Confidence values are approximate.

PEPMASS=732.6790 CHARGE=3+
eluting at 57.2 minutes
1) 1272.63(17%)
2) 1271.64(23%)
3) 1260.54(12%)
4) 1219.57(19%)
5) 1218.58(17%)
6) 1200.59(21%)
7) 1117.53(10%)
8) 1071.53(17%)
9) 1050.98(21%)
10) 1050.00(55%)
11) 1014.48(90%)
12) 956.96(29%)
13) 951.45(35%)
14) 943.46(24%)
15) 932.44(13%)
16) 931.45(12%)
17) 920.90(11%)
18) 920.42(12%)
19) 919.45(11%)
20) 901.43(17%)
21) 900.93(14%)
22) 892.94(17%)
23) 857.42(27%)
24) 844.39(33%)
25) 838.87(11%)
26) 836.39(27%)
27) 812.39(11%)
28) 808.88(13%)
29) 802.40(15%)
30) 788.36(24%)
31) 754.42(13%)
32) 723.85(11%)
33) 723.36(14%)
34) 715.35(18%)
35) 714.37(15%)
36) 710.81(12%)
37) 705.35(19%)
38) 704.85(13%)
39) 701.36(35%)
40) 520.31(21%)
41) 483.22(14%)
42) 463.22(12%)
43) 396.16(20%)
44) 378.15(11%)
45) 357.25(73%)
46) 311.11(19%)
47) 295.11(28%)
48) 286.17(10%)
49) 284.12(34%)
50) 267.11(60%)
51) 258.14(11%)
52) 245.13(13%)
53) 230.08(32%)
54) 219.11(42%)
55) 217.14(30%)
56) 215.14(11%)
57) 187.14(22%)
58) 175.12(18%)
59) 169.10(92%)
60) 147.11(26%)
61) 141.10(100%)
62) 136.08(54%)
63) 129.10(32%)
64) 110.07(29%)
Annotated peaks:
y1+ +K	147.11
y11+	1260.54
y14++ +VEK	808.88
y15++ +A	844.39
y16++ +I	900.93
y17++ +T	951.45
b2+ +YM	295.11
b3+ +T	396.16
y1-H2O+	129.10
y2-NH3+	258.14
y15-CH4SO++	812.39
b3-H2O+	378.15
b8-NH3+	919.45
a2+	267.11
EGP internal	284.12
TIA internal	286.17
immonium H	110.07
immonium Y	136.08
y16++ iso1	901.43
Top hit: YMTIAVEKHEEGPSAM(ox)MQK (confidence 45%) / YMTIAVEKHEEGPSAMM(ox)QK (confidence 45%)
Observed mass: 2195.015 Da

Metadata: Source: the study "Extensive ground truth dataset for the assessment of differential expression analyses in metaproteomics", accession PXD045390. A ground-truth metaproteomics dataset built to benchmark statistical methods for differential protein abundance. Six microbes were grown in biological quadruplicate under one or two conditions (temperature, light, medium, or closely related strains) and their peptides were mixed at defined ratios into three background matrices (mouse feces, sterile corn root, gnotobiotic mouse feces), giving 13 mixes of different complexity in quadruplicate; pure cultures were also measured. Proteins were proteolysed with trypsin. Precursors were fragmented using HCD; instrument: Orbitrap Exploris 480.